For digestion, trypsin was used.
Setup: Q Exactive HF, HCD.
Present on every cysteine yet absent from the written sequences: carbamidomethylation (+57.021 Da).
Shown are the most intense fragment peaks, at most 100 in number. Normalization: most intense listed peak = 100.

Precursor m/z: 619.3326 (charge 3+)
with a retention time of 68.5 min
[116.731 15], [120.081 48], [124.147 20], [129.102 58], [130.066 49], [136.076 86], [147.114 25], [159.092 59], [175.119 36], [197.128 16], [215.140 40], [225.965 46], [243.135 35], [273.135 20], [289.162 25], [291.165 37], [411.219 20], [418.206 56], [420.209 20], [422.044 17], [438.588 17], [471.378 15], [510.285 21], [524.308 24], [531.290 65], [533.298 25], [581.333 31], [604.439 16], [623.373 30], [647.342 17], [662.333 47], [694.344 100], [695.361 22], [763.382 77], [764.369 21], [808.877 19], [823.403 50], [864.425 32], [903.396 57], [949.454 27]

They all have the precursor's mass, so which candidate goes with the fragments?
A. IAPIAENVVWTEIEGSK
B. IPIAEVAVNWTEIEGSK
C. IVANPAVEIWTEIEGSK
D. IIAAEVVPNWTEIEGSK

The answer is B, IPIAEVAVNWTEIEGSK. Number of matched b and y ions: 7 for A, 9 for B, 7 for C and 7 for D.

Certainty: 99%
Annotation:
  763.382 y7
  159.092 imm(W)
  129.102 y1-H2O
  662.333 y6
  291.165 y3
  623.373 b6
  949.454 y8
  533.298 y5
  147.114 y1
  524.308 b5
  420.209 y4